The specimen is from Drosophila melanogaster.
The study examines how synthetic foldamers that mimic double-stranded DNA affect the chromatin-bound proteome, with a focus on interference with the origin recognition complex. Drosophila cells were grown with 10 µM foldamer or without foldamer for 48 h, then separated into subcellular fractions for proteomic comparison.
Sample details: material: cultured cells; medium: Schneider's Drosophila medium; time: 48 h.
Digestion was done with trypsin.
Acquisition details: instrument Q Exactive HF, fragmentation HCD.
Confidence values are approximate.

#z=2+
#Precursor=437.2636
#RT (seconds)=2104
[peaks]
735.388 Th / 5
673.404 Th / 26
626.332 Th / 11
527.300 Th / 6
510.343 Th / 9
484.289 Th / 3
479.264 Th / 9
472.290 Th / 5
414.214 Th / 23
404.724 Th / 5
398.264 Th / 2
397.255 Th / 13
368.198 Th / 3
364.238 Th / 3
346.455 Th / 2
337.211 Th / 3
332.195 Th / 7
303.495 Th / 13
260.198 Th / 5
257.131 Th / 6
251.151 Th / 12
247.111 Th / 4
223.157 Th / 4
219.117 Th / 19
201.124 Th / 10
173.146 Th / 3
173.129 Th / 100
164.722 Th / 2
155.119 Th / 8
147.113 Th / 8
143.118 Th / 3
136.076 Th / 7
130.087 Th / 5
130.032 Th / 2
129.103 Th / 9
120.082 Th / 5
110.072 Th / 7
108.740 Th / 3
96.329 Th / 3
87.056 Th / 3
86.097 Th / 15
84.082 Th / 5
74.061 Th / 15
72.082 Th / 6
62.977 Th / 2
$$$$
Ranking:
- SIYLHLK - very strong
Modifications: none; Elemental formula: C42H68N10O10; Calculated mass: 872.5120 Da; Precursor error: +0.8 ppm; Intensity explained: 64%; Cleavages seen: 5 of 6; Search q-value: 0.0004; Protein match: Clathrin light chain (Clc, Q9VWA1); Residues the ladder does not order: S1-I2
Annotated peaks: a2 = 173.13 | y5 = 673.40 | int. YLH = 414.21 | L/I immonium = 86.10 | y3 = 397.26 | int. LH = 251.15 | b2 = 201.12 | y4 = 510.34 | y1-H2O = 129.10 | y1 = 147.11 | Y immonium = 136.08 | H immonium = 110.07 | int. IYLH = 527.30 | y1-NH3 = 130.09 | y2 = 260.20 | K-NH3 immonium = 84.08 | int. LH-CO = 223.16 | int. LHL = 364.24